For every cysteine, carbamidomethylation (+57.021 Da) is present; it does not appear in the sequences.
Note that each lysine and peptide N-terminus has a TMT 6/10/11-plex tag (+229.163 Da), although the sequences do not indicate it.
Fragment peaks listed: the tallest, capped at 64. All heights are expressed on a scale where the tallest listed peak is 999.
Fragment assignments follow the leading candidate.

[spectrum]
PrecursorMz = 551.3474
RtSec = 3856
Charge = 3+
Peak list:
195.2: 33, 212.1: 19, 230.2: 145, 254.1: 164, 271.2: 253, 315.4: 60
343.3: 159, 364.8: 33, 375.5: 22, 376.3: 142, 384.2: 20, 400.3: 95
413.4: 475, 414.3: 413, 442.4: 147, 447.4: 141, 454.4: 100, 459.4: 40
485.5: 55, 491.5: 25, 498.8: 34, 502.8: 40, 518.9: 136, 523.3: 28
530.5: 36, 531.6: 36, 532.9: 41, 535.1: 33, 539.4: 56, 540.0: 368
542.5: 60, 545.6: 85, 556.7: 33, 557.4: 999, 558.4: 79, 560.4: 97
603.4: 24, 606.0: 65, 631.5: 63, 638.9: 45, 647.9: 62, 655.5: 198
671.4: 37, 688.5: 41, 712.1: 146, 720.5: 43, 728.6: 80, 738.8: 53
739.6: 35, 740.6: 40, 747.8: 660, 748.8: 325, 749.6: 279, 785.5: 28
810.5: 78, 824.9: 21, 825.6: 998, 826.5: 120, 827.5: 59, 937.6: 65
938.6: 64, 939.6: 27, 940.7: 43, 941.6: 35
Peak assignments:
m/z 315.4: a1
m/z 343.3: b1
m/z 364.8: y5++
m/z 376.3: y1
m/z 413.4: y6++
m/z 442.4: b2
m/z 447.4: y2
m/z 491.5: y7++
m/z 542.5: y3-H2O
m/z 545.6: precursor-H2O+++
m/z 557.4: b3
m/z 558.4: b3 isotope
m/z 560.4: y3
m/z 603.4: b9++
m/z 606.0: y9++
m/z 631.5: y4
m/z 638.9: b10++
m/z 655.5: y10++
m/z 671.4: b4
m/z 728.6: y5
m/z 810.5: b5-NH3
m/z 825.6: y6
m/z 826.5: y6 isotope
Possible peptides:
1) LVDNRPPALAK - almost certain
Modifications: only the fixed ones | Monoisotopic mass: 1651.0187 Da | Backbone bonds with an ion: 10 of 10 | Protein: Transmembrane protein 131 (TMEM131, Q92545) | Location: 1529-1539 | Protein's organism: Homo sapiens | Neutral mass: 1651.020 Da | Stretches of unproven order: none

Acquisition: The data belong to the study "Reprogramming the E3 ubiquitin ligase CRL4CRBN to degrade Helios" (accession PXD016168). Source species: Homo sapiens. Conditions of this sample: run type: fraction series; strain: Jurkat; material: cells; health: T-cell acute lymphoblastic leukemia cell line; time: 4 hours; tmt channels: vehicle (DMSO) x3, ALV1 1 µM, ALV2 1 µM; fraction: 10. Enzymatic digestion was performed using trypsin. For these measurements the instrument was Orbitrap Fusion Lumos and fragmentation was done by CID. Fragment m/z values are accurate only to about 0.5.